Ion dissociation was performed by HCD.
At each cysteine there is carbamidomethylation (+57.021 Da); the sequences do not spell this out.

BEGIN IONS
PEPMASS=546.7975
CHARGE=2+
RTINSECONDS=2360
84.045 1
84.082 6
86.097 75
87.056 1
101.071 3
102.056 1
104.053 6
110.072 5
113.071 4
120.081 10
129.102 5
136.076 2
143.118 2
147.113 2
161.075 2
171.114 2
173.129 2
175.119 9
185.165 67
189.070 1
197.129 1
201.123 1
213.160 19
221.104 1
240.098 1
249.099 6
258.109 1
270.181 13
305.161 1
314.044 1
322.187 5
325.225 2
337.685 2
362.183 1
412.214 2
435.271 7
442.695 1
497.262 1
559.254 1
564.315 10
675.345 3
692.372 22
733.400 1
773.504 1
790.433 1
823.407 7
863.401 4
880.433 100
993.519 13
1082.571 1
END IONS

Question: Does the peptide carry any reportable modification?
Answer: No modifications to list.

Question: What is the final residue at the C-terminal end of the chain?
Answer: R, arginine.

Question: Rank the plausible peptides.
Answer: VLGMQELFR (confident)

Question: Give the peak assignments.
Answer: 84.05 is imm(E-H2O) | 86.10 is imm(L/I) | 101.07 is imm(Q) | 102.06 is imm(E) | 104.05 is imm(M) | 120.08 is imm(F) | 143.12 is int(LG-CO) | 161.08 is int(GM-CO) | 171.11 is int(LG) | 175.12 is y1 | 185.17 is a2 | 189.07 is int(GM) | 213.16 is b2 | 240.10 is int(QE-H2O) | 258.11 is int(QE) | 270.18 is b3 | 305.16 is y2-NH3 | 322.19 is y2 | 337.69 is y5-H2O^2 | 412.21 is y6^2 | 435.27 is y3 | 497.26 is y8^2 | 564.32 is y4 | 675.35 is y5-NH3 | 692.37 is y5 | 823.41 is y6 | 863.40 is y7-NH3 | 880.43 is y7 | 993.52 is y8

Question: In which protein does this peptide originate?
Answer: THO complex subunit 3 (THOC3, Q96J01), residues 35 to 43.

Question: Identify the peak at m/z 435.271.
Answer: You are looking at y3 at m/z 435.271, which corresponds to the last 3 residues (LFR), charge 1+.